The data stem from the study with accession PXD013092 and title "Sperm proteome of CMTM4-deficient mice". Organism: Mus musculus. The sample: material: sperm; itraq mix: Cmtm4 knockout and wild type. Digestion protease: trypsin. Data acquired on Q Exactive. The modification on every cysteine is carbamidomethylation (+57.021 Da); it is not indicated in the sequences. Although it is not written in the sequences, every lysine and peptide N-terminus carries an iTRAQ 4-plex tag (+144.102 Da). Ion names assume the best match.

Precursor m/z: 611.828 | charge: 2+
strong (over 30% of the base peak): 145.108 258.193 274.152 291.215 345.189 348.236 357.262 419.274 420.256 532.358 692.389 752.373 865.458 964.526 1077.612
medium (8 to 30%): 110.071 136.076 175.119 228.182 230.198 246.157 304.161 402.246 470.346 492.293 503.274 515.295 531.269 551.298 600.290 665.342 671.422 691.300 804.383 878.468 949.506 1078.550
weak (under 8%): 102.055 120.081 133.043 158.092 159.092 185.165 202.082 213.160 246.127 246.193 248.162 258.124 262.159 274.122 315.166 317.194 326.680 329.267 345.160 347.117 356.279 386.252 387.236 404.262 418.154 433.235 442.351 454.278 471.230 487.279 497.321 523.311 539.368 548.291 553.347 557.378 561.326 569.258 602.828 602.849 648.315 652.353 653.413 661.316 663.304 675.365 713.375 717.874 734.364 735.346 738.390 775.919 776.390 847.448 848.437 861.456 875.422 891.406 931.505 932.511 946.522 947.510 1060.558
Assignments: y1 +K at 291.215, y2 +G at 348.236, y3 +A at 419.274, y4 +L at 532.358, y5 +C at 692.389, y6 +W at 878.468, y7 +A at 949.506, b1 +E at 274.152, b2 +A at 345.189, b3 +W at 531.269, b4 +C at 691.300, b5 +L at 804.383, b6 +A at 875.422, y3-NH3 at 402.246, y5-NH3 at 675.365, a1 at 246.157, a2 at 317.194, a3 at 503.274, a4 at 663.304, a5 at 776.390, precursor-H2O^2 at 602.828, CLA internal at 345.160, AWC internal at 418.154, imm. E at 102.055, imm. C(cam) at 133.043, imm. W at 159.092, whole tag at 145.108
First choice: EAWCLAGK
Posterior probability: 0.99
Close rivals: none close
Molecular formula: C49[13C]6H87N13[15N]2O14S; Explained intensity: 47%; From protein: Calicin (Ccin, Q8CDE2); Location: 401-408; Protein's organism: Mus musculus; Precursor neutral mass: 1221.641 Da; Stretches of unproven order: none